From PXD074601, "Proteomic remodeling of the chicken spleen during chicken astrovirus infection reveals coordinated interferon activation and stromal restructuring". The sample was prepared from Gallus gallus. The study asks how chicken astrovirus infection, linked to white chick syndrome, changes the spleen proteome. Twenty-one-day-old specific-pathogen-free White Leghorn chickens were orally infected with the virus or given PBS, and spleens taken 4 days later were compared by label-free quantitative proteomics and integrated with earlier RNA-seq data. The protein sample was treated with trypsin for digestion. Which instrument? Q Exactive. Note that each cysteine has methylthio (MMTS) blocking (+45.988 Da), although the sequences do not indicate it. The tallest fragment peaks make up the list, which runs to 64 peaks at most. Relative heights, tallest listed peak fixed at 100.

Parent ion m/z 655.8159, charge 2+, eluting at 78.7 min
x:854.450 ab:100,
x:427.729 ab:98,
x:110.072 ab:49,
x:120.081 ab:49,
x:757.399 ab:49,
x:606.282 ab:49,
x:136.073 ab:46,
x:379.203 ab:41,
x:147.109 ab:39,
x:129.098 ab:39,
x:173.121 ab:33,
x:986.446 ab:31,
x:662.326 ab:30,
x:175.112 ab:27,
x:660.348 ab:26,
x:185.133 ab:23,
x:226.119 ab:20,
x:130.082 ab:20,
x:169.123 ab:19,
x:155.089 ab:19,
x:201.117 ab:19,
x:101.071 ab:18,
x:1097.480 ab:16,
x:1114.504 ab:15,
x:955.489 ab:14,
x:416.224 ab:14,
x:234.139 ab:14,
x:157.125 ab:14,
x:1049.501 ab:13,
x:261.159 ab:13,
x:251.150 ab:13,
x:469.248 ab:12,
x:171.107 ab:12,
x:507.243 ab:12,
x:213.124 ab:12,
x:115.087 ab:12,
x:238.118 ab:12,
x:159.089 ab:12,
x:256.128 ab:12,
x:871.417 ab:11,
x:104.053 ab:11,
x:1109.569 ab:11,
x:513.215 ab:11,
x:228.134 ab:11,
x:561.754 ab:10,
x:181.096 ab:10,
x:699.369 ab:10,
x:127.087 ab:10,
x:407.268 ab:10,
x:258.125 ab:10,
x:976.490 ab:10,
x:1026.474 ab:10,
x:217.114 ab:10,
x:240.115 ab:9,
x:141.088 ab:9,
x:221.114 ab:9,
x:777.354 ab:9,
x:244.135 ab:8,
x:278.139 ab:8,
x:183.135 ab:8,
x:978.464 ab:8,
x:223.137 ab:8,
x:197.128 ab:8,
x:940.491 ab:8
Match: VPQDGDYEFLK (confidence 0.99)
Molecular formula: C60H87N13O20; Precursor mass error: -1.4 ppm; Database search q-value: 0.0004; Species: Gallus gallus; Order not shown by the fragments: G5-D6, Y7-E8, F9-K11
Peak assignments:
101.071  Q immonium
120.081  F immonium
136.073  Y immonium
197.128  b2+
407.268  y3+
606.282  y10++
699.369  y5+
871.417  y7+
986.446  y8+
1097.480  y9-NH3+
1114.504  y9+